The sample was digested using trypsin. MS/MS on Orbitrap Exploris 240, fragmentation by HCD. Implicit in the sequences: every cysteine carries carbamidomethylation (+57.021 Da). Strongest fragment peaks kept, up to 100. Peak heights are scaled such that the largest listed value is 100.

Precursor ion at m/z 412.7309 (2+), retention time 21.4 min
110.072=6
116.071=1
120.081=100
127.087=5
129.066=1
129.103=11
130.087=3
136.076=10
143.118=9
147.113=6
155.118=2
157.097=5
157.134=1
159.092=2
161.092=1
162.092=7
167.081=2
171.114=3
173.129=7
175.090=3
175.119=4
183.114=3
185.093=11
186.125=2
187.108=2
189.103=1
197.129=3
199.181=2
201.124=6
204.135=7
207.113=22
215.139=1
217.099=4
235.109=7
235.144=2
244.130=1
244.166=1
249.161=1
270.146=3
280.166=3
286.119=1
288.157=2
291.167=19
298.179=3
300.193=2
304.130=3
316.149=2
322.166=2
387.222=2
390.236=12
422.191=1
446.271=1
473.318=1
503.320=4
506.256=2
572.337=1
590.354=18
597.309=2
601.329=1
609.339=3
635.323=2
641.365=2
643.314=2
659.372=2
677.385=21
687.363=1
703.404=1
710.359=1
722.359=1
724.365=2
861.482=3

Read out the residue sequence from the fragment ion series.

The precursor at m/z 412.7309, charge 2+, has a neutral mass of 823.447 Da.

Start at 19.018 (water plus a proton) and follow the y series from the C-terminus:
y1 147.113: +128.095 = K
y2 204.135: +57.022 = G
y3 291.167: +87.032 = S
y4 390.236: +99.069 = V
y5 503.320: +113.084 = L/I
y6 590.354: +87.034 = S
y7 677.385: +87.031 = S
Spacing between the final y ion and MH+: 147.07 = F

The matched sequence, FSSIVSGK, has a theoretical mass of 823.444 Da. The masses do not tell L from I, so that choice is not read from the ladders.

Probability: 99%
Identified fragments:
147.113,y1
204.135,y2
291.167,y3
390.236,y4
503.320,y5
590.354,y6
677.385,y7
235.109,b2
129.103,y1-H2O
130.087,y1-NH3
186.125,y2-H2O
187.108,y2-NH3
572.337,y6-H2O
659.372,y7-H2O
217.099,b2-H2O
304.130,b3-H2O
207.113,a2
173.129,internal-SI-CO
183.114,internal-SI-H2O
201.124,internal-SI
244.130,internal-VSG
270.146,internal-SSI-H2O
288.157,internal-SSI
300.193,internal-SIV
387.222,internal-SSIV
120.081,Imm-F